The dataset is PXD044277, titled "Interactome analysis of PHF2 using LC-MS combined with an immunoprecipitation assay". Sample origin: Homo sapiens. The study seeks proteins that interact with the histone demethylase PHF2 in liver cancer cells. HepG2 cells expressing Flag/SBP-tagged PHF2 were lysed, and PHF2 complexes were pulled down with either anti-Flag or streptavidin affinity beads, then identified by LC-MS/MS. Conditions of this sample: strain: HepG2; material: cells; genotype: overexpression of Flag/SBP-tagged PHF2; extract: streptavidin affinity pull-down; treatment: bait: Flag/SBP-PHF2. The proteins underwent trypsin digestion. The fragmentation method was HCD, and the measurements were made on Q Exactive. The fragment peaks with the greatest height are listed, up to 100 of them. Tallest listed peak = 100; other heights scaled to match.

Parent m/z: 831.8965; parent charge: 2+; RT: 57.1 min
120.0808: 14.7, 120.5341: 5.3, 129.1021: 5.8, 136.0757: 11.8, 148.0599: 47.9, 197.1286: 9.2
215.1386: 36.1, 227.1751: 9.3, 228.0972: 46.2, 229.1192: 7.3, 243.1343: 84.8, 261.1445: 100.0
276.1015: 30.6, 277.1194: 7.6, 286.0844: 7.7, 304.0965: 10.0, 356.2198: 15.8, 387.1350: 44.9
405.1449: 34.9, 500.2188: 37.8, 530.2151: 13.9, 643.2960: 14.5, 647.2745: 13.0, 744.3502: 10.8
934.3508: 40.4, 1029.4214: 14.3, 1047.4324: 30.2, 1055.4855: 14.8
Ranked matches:
#1 [Carbamidomethyl]-DMTLEGDDLILEIE (55%)
#2 D[Carbamidomethyl]MTLEGDDLILEIE (15%)
#3 DM[Carbamidomethyl]TLEGDDLILEIE (5%)
The site of the modification is ambiguous.
Observed mass: 1661.778 Da
Peak annotations, taking the likeliest candidate:
m/z 148.0599: y1
m/z 197.1286: int(TL-H2O)
m/z 215.1386: int(TL)
m/z 227.1751: int(LI)
m/z 229.1192: int(DL)
m/z 243.1343: y2-H2O
m/z 261.1445: y2
m/z 276.1015: a2
m/z 286.0844: b2-H2O
m/z 304.0965: b2
m/z 356.2198: int(ILE)
m/z 387.1350: b3-H2O
m/z 405.1449: b3
m/z 500.2188: b4-H2O
m/z 647.2745: b5
m/z 934.3508: b8
m/z 1029.4214: b9-H2O
m/z 1047.4324: b9